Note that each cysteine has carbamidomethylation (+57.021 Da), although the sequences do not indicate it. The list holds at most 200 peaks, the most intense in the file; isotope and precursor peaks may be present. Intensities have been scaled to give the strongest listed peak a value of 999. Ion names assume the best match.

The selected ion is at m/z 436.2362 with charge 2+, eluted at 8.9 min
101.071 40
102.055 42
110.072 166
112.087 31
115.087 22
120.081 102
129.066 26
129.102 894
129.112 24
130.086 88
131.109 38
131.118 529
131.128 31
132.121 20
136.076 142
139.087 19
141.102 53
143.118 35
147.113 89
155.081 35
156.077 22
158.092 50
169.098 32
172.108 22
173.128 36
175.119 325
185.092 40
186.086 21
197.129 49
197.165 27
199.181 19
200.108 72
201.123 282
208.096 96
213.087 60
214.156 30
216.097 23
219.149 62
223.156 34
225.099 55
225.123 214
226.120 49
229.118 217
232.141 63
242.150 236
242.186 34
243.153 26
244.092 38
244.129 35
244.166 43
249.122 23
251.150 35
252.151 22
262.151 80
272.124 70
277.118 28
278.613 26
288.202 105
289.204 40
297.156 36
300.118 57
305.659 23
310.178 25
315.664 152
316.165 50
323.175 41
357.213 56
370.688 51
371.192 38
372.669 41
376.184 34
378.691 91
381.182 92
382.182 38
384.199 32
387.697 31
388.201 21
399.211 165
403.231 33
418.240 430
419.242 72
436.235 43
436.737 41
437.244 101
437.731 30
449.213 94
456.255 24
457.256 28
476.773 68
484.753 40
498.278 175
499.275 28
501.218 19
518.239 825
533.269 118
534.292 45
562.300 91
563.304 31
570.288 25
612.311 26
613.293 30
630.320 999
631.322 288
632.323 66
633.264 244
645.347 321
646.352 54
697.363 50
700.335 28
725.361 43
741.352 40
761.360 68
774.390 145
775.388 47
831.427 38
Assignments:
m/z 101.071: Q immonium
m/z 112.087: R-NH3 immonium
m/z 158.092: y1-NH3
m/z 175.119: y1
m/z 214.156: a2
m/z 225.123: b2-NH3
m/z 226.120: int. SVG-H2O
m/z 232.141: y2
m/z 242.150: b2
m/z 243.153: b2+i
m/z 244.129: int. SVG
m/z 300.118: int. PDS
m/z 315.664: y6²⁺
m/z 316.165: y6²⁺+i
m/z 370.688: y7-H2O²⁺
m/z 371.192: y7-H2O²⁺+i
m/z 418.240: y4
m/z 419.242: y4+i
m/z 436.235: p²⁺
m/z 436.737: p²⁺+i
m/z 533.269: y5
m/z 612.311: y6-H2O
m/z 613.293: y6-NH3
m/z 630.320: y6
m/z 631.322: y6+i
m/z 632.323: y6+2i
m/z 741.352: y7-NH3
Interpretation: LQPDSVGR, fairly high, 95%
PTMs: none; Elemental formula: C36H62N12O13; Monoisotopic mass: 870.4559 Da; Precursor error: +2.2 ppm; Intensity explained: 32%; Bonds covered: 5 of 7; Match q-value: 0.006; Protein: Uncharacterized protein (CHLRE_12g517050v5, A8J6A9); Protein's organism: Chlamydomonas reinhardtii; Precursor neutral mass: 870.458 Da; Residues whose order the peaks leave open: L1-Q2, S5-V6
Further peaks fit a co-eluting peptide: VEFVHSR, charge 2, m/z 437.23; its peaks: b2 229.118, y2 262.151, b3 376.184, y3 399.211, y4 498.278, y5 645.347, y6 774.390

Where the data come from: Derived from Chlamydomonas reinhardtii. Sample conditions: strain: 21gr (CC-1690, mt+); genotype: wild type; material: cilia. The peptides result from digestion with trypsin. These are HCD spectra acquired on Q Exactive HF.